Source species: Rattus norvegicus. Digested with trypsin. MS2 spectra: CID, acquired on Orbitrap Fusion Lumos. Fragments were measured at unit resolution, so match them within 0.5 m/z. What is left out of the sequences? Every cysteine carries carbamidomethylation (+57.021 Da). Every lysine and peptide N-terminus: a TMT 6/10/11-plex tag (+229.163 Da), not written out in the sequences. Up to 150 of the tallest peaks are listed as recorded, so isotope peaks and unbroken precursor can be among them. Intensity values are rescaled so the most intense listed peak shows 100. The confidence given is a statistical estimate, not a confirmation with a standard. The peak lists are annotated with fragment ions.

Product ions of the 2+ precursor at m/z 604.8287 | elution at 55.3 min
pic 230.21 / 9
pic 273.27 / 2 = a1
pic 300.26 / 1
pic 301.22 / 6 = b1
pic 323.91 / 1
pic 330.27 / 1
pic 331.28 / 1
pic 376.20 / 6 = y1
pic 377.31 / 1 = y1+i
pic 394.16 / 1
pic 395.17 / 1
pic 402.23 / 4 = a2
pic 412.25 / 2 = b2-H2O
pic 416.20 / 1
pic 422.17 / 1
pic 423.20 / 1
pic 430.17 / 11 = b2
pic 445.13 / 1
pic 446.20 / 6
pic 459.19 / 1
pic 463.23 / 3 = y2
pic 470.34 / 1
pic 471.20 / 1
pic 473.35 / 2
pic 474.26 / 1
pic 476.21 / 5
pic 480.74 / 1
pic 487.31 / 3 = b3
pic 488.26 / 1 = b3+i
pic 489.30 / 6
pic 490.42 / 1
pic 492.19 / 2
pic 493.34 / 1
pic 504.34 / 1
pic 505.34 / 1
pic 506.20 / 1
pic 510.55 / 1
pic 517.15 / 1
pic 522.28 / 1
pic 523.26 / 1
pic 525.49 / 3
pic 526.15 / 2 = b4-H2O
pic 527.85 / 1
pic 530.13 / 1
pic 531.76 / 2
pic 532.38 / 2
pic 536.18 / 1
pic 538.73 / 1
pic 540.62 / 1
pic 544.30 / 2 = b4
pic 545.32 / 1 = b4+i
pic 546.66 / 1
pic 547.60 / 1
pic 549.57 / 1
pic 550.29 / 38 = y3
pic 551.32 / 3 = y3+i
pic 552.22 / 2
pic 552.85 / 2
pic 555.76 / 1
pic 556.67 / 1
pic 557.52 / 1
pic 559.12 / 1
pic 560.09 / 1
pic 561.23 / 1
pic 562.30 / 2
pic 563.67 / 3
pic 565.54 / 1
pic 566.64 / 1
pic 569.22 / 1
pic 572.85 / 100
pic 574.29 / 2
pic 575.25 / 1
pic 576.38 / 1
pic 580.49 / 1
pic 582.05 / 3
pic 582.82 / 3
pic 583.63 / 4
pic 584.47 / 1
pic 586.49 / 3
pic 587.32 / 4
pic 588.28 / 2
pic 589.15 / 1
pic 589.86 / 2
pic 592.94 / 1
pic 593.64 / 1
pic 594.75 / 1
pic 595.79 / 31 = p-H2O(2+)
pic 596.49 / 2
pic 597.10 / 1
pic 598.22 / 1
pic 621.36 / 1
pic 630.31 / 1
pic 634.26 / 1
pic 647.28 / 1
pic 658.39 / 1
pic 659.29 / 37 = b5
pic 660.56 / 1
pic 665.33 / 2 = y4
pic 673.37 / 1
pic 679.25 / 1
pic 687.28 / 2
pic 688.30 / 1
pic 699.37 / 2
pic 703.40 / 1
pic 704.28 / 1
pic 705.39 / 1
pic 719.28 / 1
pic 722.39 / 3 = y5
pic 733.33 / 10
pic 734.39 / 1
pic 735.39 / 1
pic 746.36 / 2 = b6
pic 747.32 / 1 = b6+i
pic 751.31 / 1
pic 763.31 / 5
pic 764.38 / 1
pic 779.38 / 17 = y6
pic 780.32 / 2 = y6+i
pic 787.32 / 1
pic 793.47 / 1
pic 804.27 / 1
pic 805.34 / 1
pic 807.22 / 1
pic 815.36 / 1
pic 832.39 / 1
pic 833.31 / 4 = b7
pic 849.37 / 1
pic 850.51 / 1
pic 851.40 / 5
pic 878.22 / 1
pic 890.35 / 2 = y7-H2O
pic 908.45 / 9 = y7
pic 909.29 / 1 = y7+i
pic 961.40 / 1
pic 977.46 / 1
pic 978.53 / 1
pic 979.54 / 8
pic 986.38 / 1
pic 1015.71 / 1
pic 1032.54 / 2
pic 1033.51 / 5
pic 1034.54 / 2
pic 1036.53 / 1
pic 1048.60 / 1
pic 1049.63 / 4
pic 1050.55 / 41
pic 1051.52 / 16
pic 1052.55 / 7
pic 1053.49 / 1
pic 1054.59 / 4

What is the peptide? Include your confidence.
AEGGDSSK - 99%

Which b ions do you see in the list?
b1, b2, b3, b4, b5, b6 and b7.

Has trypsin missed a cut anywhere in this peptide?
No.